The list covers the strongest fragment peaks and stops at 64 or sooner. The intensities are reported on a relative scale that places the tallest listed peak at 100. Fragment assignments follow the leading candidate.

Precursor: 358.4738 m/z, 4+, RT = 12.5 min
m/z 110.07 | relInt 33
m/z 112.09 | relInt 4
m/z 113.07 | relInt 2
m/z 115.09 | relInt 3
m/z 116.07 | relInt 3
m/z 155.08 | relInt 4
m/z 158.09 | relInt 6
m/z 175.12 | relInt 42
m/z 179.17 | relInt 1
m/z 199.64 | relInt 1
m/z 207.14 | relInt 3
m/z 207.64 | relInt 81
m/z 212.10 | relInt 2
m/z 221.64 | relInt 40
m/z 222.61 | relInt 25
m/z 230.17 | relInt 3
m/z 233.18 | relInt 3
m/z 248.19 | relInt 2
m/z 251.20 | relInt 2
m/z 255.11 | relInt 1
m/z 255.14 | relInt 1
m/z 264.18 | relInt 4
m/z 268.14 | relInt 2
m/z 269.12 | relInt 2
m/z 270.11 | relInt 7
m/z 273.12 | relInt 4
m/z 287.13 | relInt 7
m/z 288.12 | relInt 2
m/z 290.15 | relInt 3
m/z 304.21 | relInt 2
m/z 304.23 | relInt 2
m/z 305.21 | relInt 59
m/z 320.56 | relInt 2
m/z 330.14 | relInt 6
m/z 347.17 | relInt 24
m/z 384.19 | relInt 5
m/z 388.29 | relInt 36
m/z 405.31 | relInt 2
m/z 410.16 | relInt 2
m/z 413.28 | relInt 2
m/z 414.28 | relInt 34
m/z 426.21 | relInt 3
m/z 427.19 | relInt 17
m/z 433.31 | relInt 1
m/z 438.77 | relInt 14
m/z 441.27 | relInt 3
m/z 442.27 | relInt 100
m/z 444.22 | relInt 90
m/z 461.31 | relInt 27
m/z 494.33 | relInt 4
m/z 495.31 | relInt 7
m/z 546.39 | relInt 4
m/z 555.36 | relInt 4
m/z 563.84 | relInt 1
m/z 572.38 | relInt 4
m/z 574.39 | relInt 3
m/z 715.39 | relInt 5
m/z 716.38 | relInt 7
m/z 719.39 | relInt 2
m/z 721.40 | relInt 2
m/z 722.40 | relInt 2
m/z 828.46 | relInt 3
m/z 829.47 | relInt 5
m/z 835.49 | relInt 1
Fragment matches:
175.12 → y1
290.15 → y2
347.17 → y3
444.22 → y4
222.61 → y4(2+)
438.77 → y5(2+)
495.31 → y6(2+)
442.27 → b1
221.64 → b1(2+)
555.36 → b2
494.33 → b3(2+)
158.09 → y1-NH3
273.12 → y2-NH3
330.14 → y3-NH3
426.21 → y4-H2O
427.19 → y4-NH3
414.28 → a1
155.08 → internal PG
270.11 → internal PGD
546.39 → internal LK[TMTpro]
110.07 → imm. H
112.09 → imm. R-NH3
305.21 → whole tag
Leading candidate: [TMTpro]-HLK[TMTpro]PGDR
Reliability: very high
Molecular formula: C51[13C]14H109N15[15N]4O16
Theoretical neutral mass: 1429.8651 Da
Precursor error: +0.7 ppm
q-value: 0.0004
Species: Homo sapiens
Neutral mass: 1429.866 Da

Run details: The origin of the sample is Homo sapiens. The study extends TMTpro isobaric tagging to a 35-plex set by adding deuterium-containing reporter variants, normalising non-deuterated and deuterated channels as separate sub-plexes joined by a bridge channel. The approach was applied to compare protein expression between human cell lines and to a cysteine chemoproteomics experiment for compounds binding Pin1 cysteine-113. Experimental condition: material: cells. The proteins underwent trypsin digestion. Ions fragmented via HCD.